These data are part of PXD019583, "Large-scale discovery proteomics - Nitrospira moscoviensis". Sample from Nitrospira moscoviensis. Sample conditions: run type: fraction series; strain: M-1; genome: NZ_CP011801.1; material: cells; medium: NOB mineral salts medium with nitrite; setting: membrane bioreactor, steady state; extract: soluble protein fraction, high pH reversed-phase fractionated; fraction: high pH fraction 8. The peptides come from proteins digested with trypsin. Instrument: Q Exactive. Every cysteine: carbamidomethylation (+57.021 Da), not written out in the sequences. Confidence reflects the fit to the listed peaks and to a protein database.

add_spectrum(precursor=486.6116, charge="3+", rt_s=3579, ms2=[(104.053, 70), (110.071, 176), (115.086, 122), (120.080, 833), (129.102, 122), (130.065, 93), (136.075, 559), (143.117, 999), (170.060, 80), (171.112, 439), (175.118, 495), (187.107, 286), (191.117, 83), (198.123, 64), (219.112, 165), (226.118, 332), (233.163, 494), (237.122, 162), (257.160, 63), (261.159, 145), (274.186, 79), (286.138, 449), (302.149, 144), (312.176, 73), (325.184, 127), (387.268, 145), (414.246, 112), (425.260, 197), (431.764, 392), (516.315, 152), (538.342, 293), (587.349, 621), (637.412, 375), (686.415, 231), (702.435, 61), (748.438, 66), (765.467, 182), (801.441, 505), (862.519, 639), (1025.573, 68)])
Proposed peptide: IFATYPQVILHR
Confidence: very high, 99%
Alternatives: none close
Formula: C70H108N18O16
Monoisotopic mass: 1456.8191 Da
Precursor error: -4.2 ppm
Explained intensity: 53%
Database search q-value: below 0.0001
Protein: Putative Tn7-like transposition protein C (NITMOv2_0118, A0A0K2G6J0)
Position in protein: 160-171
Species: Nitrospira moscoviensis
Neutral mass: 1456.813 Da
Marked peaks: 175.118 -> y1, 312.176 -> y2, 425.260 -> y3, 538.342 -> y4, 637.412 -> y5, 765.467 -> y6, 862.519 -> y7, 431.764 -> y7^2, 261.159 -> b2, 748.438 -> y6-NH3, 233.163 -> a2, 191.117 -> internal-FA-CO, 198.123 -> internal-PQ-CO, 219.112 -> internal-FA, 226.118 -> internal-PQ, 325.184 -> internal-PQV, 110.071 -> imm. H, 120.080 -> imm. F, 136.075 -> imm. Y
Likely interfering peptide: GLDVAELVR (2+), giving 171.112 -> b2, 274.186 -> y2, 286.138 -> b3, 387.268 -> y3, 516.315 -> y4, 587.349 -> y5, 686.415 -> y6, 801.441 -> y7